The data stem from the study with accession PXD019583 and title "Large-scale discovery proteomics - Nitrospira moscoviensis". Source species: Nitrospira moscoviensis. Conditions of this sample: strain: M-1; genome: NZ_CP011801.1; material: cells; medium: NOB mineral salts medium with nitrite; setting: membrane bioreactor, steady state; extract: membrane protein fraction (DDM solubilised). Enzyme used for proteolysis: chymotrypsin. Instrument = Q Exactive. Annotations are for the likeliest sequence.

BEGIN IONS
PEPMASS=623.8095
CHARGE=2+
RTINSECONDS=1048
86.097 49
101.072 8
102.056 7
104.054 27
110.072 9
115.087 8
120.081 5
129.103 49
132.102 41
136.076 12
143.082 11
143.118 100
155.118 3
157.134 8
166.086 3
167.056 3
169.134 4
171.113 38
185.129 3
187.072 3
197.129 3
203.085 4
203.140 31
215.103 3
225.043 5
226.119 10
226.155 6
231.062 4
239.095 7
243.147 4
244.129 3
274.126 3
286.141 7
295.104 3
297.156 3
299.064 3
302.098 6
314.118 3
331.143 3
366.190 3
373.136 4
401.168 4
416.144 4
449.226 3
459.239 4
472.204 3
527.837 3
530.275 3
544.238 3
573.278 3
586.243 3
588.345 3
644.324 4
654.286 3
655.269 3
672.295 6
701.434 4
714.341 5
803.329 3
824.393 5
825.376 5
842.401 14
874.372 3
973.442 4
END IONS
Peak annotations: 86.10 [immonium L/I], 101.07 [immonium Q], 104.05 [immonium M], 115.09 [AA-CO internal], 132.10 [y1], 143.08 [AA internal], 143.12 [a2], 171.11 [b2], 185.13 [y2-H2O], 187.07 [DA internal], 203.09 [MA internal], 203.14 [y2], 215.10 [VD internal], 231.06 [DD internal], 243.15 [NK internal], 286.14 [b3], 302.10 [DDA internal], 331.14 [QMA internal], 401.17 [b4], 416.14 [DDAN internal], 459.24 [KQMA internal], 472.20 [b5], 586.24 [b6], 714.34 [b7], 824.39 [b8-H2O], 825.38 [b8-NH3], 842.40 [b8], 973.44 [b9]
Sequence: AVDDANKQMAAL (prob. 0.99)
Mods: none
Molecular formula: C51H87N15O19S
Calculated monoisotopic mass: 1245.6023 Da
Error: +1.7 ppm
Matched intensity: 67%
Backbone bonds with an ion: 10 of 11
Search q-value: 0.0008
Protein's organism: Nitrospira moscoviensis
Observed mass: 1245.604 Da
Termini: one end was not made by the enzyme
Residues whose order the peaks leave open: A1-V2